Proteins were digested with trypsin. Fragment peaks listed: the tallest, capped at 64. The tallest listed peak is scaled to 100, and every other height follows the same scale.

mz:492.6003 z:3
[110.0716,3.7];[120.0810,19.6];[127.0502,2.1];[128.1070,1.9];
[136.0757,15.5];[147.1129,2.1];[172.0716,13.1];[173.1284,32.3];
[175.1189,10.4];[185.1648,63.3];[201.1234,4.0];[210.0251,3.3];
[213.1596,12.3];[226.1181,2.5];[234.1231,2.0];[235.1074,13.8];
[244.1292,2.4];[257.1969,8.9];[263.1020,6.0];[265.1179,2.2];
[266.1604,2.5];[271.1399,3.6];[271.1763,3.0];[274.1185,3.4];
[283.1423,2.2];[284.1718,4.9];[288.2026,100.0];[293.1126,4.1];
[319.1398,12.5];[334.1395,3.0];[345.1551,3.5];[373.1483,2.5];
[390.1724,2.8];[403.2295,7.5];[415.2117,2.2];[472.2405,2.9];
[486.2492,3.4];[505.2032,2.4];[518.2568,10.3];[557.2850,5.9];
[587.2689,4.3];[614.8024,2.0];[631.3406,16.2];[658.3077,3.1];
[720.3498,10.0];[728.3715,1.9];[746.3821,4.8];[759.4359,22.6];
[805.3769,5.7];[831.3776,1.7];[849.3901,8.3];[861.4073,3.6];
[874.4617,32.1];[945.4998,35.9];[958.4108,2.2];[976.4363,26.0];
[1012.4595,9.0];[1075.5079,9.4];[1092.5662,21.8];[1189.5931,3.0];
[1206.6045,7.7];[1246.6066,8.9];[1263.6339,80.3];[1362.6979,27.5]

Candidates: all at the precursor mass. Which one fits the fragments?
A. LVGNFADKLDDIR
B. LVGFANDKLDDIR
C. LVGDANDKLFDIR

Select A (LVGNFADKLDDIR).

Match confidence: confident
Annotated peaks: 120.0810 = imm. F; 172.0716 = int(GN); 175.1189 = y1; 185.1648 = a2; 213.1596 = b2; 244.1292 = int(DK); 271.1399 = int(VGN); 271.1763 = y2-NH3; 288.2026 = y2; 319.1398 = int(GNF); 334.1395 = int(FAD); 403.2295 = y3; 472.2405 = int(DKLD); 518.2568 = y4; 631.3406 = y5; 759.4359 = y6; 874.4617 = y7; 945.4998 = y8; 1092.5662 = y9; 1189.5931 = y10-NH3; 1206.6045 = y10; 1246.6066 = y11-NH3; 1263.6339 = y11; 1362.6979 = y12